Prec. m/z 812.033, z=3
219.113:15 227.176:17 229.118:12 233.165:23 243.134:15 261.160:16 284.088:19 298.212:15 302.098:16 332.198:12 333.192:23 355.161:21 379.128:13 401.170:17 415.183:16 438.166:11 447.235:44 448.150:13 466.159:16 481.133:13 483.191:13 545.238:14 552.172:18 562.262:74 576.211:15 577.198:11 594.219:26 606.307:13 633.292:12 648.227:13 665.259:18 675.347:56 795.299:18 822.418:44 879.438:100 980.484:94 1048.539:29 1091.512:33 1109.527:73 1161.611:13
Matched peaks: 333.192 = y2 | 447.235 = y3 | 562.262 = y4 | 675.347 = y5 | 822.418 = y6 | 879.438 = y7 | 980.484 = y8 | 1109.527 = y9 | 379.128 = b3 | 466.159 = b4 | 594.219 = b5 | 665.259 = b6 | 545.238 = y4-NH3 | 1091.512 = y9-H2O | 448.150 = b4-H2O | 576.211 = b5-H2O | 577.198 = b5-NH3 | 648.227 = b6-NH3 | 795.299 = b7-NH3 | 438.166 = a4 | 219.113 = internal AF | 229.118 = internal VE | 233.165 = internal FI-CO | 243.134 = internal IE | 261.160 = internal FI | 284.088 = internal EGD-H2O | 302.098 = internal EGD | 332.198 = internal AFI | 401.170 = internal EGDV | 415.183 = internal IEGD | 481.133 = internal C[Trioxidation]NSQ
Match: LC[Trioxidation]NSQAFIEGDVETGFIDNWK 85%
Elemental formula: C106H156N26O38S
Theoretical neutral mass: 2433.0795 Da
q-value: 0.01
Protein's organism: Sordaria macrospora

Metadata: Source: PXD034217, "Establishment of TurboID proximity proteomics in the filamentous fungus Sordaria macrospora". Sampled organism(s): Sordaria macrospora. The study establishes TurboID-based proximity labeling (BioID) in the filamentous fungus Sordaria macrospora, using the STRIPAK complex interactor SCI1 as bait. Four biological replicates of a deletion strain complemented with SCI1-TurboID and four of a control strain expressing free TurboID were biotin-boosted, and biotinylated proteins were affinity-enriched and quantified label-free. Sample conditions: material: mycelium; medium: Sordaria Westergaard's medium with 50 nM biotin and 40 mg/L arginine; time: 4 days growth; treatment: biotin boost 10 µM, 30 min; extract: biotin affinity purification (Strep-Tactin). The protease used was trypsin. For these measurements the instrument was Q Exactive HF. The software merged each recognised isotope cluster into one peak at charge 1.